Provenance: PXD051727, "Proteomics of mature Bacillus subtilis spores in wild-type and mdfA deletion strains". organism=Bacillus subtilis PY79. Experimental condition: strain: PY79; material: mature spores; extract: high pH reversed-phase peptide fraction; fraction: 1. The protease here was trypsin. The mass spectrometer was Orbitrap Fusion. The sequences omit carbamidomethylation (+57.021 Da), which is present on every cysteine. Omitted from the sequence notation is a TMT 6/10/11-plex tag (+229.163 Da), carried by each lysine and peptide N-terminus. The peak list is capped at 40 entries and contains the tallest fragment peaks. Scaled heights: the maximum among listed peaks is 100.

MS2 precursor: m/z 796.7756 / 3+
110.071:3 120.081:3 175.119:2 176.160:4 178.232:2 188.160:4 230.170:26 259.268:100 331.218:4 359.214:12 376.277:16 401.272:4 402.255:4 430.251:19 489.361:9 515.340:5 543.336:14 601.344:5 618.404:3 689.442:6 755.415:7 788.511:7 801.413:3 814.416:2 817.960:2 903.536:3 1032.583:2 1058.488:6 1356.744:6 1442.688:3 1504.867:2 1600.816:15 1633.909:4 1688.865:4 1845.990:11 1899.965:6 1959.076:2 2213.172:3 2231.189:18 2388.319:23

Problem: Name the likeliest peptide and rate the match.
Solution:
#1 EALPDEKDEDVAEIK, 0.99

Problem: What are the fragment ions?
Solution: y1 +K 376.277, y2 +I 489.361, y3 +E 618.404, y4 +A 689.442, y5 +V 788.511, y6 +D 903.536, y7 +E 1032.583, y9 +KD 1504.867, y10 +E 1633.909, y12 +PD 1845.990, y13 +L 1959.076, b1 +E 359.214, b2 +A 430.251, b3 +L 543.336, b5 +PD 755.415, b8 +EKD 1356.744, b10 +ED 1600.816, b13 +VAE 1899.965, a1 331.218, a2 402.255, a3 515.340, parent 2388.319, internal PDEKD 814.416, whole tag 230.170